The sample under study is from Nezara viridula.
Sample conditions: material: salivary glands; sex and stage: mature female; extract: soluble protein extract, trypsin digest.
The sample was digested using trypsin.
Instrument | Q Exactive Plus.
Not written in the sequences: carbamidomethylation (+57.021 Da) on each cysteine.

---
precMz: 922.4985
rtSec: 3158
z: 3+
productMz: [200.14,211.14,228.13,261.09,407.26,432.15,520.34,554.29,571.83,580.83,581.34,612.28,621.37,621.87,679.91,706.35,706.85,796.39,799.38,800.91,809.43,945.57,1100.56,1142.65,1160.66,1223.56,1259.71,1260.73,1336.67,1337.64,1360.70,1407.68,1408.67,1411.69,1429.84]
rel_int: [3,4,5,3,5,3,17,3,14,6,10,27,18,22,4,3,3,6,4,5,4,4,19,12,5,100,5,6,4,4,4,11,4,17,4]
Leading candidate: LPPVLPQSIQSVVALPSDQSTGFQTR - highly likely, 90%
Modified residues: none
Chemical formula: C123H201N33O39
Calculated mass: 2764.4759 Da
Error: -0.8 ppm
Intensity explained: 54%
Bond coverage: 9 of 25
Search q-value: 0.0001
From protein: RNA-binding protein 26 (NEZAVI_LOCUS6940, A0A9P0MK13)
Position in protein: 295-320
Precursor neutral mass: 2764.474 Da
Ions assigned: 211.14: b2, 407.26: b4, 520.34: b5, 554.29: PQSIQ internal, 612.28: y11++, 796.39: y7, 945.57: b9, 1142.65: b11-H2O, 1160.66: b11, 1223.56: y11, 1407.68: y13, 1429.84: b14